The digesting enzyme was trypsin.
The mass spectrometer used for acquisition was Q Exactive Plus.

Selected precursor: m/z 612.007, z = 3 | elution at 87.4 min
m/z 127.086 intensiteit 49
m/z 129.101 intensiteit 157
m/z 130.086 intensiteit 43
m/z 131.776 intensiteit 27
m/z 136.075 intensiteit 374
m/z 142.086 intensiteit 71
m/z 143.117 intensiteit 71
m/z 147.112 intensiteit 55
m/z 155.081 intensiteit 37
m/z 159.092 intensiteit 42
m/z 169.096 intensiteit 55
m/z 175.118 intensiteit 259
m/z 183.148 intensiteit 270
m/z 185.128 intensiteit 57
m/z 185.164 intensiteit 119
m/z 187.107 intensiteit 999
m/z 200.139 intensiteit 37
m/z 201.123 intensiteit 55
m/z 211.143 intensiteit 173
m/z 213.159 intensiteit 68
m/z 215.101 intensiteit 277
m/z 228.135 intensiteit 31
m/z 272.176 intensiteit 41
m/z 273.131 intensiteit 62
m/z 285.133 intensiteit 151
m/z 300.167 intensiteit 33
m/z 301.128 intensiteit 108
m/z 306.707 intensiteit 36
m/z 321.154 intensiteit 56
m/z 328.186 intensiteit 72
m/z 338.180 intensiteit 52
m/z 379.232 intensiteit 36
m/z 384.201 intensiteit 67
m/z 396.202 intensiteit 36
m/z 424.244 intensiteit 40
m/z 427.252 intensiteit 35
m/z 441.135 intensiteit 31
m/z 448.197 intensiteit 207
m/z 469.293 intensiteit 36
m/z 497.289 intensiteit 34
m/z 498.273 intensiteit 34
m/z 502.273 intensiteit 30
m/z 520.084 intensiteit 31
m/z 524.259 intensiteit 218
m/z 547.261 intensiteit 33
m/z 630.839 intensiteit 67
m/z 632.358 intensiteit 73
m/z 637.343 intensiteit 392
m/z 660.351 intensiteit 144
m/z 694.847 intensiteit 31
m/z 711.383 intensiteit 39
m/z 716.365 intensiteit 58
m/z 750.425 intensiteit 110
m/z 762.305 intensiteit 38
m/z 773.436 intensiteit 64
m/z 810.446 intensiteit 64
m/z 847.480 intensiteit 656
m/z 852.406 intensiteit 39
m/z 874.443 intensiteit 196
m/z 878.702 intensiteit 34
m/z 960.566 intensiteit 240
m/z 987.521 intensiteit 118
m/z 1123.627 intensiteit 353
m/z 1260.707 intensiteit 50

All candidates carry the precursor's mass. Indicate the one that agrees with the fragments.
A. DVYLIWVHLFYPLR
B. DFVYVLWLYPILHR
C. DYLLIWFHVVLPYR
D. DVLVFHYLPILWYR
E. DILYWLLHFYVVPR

Best fit: D
The matched b and y ions number 3 for A, 1 for B, 2 for C, 17 for D and 2 for E.

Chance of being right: 99%
What each peak is: 136.075 immonium Y | 159.092 immonium W | 175.118 y1 | 183.148 int LP-CO | 185.164 int VL-CO | 187.107 a2 | 211.143 int LP | 213.159 int VL | 215.101 b2 | 272.176 int LW-CO | 273.131 int HY-CO | 285.133 int FH | 300.167 int LW | 301.128 int HY | 321.154 y2-NH3 | 328.186 b3 | 338.180 y2 | 384.201 int VFH | 424.244 y6++ | 427.252 b4 | 448.197 int FHY | 497.289 int LVFH | 524.259 y3 | 547.261 int VFHY | 630.839 y9++ | 637.343 y4 | 711.383 b6 | 750.425 y5 | 810.446 y12++ | 847.480 y6 | 874.443 b7 | 960.566 y7 | 987.521 b8 | 1123.627 y8